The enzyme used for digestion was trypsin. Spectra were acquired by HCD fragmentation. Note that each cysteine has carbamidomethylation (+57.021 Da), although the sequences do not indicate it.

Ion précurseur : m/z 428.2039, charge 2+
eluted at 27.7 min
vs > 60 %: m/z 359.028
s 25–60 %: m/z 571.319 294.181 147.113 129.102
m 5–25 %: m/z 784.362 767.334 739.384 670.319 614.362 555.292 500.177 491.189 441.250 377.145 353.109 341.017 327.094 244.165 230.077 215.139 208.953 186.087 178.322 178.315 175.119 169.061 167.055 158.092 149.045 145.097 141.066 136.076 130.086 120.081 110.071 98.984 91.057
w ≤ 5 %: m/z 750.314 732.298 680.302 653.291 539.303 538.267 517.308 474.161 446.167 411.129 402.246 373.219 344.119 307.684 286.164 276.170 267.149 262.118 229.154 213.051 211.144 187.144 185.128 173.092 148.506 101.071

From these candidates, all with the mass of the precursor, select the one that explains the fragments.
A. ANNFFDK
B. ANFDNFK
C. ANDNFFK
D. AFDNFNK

Choose C, ANDNFFK. Number of matched b and y ions: 4 for A, 5 for B, 7 for C and 2 for D.

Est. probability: 0.99
Marked peaks: 120.081 = imm. F, 129.102 = y1-H2O, 130.086 = y1-NH3, 147.113 = y1, 158.092 = a2, 169.061 = b2-NH3, 186.087 = b2, 276.170 = y2-H2O, 294.181 = y2, 344.119 = int. NDN, 377.145 = int. DNF, 441.250 = y3, 491.189 = int. NDNF, 538.267 = y4-NH3, 555.292 = y4, 653.291 = y5-NH3, 670.319 = y5, 767.334 = y6-NH3, 784.362 = y6